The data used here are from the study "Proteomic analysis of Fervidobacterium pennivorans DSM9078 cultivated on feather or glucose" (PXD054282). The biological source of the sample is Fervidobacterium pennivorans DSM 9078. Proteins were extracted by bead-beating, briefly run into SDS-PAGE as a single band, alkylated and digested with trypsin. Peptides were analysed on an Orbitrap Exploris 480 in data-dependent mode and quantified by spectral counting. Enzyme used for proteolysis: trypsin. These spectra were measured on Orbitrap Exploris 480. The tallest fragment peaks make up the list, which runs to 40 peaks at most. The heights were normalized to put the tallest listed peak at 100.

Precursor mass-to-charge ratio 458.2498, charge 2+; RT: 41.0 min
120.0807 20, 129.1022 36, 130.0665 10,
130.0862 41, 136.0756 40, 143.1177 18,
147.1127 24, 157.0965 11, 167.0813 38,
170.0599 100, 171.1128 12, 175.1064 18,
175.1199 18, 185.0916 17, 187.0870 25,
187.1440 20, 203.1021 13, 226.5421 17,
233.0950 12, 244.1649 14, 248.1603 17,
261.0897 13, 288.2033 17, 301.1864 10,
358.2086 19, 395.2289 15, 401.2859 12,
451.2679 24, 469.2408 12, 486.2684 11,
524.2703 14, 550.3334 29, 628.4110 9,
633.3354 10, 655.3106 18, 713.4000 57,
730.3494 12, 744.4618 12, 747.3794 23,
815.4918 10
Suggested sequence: TTYVLYR (fairly confident)
Modified residues: none
Formula: C43H66N10O12
Theoretical neutral mass: 914.4862 Da
Share of listed intensity explained: 25%
Protein: EDD domain protein, DegV family (Ferpe_0646, H9UB82)
Protein positions: 122-128
Protein's organism: Fervidobacterium pennivorans
Fragment annotation: 136.0756: immonium Y | 175.1064: a2+ | 175.1199: y1+ | 185.0916: b2-H2O+ | 203.1021: b2+ | 451.2679: y3+ | 550.3334: y4+ | 713.4000: y5+